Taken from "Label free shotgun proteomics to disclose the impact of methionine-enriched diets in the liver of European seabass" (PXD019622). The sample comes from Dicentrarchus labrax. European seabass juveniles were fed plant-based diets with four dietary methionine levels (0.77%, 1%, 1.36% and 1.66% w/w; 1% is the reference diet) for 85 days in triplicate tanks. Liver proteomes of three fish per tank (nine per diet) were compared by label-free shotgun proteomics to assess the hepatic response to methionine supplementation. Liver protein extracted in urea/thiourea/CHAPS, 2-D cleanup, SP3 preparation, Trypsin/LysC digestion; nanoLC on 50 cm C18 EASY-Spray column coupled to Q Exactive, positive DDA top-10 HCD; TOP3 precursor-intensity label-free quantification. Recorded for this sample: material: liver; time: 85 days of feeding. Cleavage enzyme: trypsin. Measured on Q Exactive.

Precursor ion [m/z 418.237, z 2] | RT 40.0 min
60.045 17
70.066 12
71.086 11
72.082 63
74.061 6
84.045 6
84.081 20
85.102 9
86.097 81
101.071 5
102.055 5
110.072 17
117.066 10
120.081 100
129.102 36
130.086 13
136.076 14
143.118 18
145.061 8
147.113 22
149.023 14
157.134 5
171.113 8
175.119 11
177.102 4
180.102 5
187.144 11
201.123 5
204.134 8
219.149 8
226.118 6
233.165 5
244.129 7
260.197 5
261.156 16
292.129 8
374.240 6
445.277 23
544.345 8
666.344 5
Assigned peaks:
- y1 +K, 147.113
- y2 +N, 261.156
- y3 +L, 374.240
- y4 +A, 445.277
- y5 +V, 544.345
- b2 +SG, 145.061
- b3 +F, 292.129
- y1-H2O, 129.102
- y1-NH3, 130.086
- y2-NH3, 244.129
- a1, 60.045
- a2, 117.066
- int(VA-CO), 143.118
- int(VA), 171.113
- Imm-V, 72.082
- Imm-K-NH3, 84.081
- Imm-L/I, 86.097
- Imm-F, 120.081
Ranking:
#1 SGFVALNK - secure, 99%
Elemental formula: C38H62N10O11; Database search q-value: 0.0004; Protein match: ATP-dependent RNA helicase (ddx1, A0A8C4F2C2); Position in protein: 253-260; Protein's organism: Dicentrarchus labrax; Observed mass: 834.459 Da; Stretches of unproven order: S1-G2